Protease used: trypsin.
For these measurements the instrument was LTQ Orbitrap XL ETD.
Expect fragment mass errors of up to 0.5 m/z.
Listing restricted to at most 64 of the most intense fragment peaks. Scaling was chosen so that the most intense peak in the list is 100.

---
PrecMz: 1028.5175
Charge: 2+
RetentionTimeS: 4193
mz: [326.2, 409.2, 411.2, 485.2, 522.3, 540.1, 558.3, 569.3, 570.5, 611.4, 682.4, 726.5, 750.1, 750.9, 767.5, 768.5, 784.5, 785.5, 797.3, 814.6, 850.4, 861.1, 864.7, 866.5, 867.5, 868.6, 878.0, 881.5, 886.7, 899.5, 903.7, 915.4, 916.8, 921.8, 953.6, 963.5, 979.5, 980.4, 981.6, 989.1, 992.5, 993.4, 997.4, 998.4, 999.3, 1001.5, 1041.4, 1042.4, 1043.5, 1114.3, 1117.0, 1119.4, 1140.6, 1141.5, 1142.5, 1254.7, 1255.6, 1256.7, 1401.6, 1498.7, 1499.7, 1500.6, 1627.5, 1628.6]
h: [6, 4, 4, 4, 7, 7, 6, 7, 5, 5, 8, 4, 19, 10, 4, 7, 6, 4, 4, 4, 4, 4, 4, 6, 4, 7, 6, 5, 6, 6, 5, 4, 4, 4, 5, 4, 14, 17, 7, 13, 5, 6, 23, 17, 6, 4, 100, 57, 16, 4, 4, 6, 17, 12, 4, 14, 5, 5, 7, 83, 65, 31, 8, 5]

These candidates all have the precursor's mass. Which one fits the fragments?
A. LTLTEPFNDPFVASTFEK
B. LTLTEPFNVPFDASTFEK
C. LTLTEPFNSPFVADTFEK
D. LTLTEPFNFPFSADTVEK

Selected: B, LTLTEPFNVPFDASTFEK. Matches among the b and y ions: 14 for A, 16 for B, 12 for C and 13 for D.

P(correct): 0.99
Labelled peaks: y9 at 1041.4, y13 at 1498.7, y13 isotope at 1499.7, y9 isotope at 1042.4, b9-H2O at 997.4, y13 2+ at 750.1, b9-H2O isotope at 998.4, y10 at 1140.6, y11 at 1254.7, y10 isotope at 1141.5, y14 at 1627.5, y6 at 682.4, b5-H2O at 540.1, y12 at 1401.6, b5 at 558.3, b7-H2O at 784.5, b8-NH3 at 899.5, y11 isotope at 1255.6, y14 isotope at 1628.6, y5 at 611.4, y7 at 797.3, b4-H2O at 411.2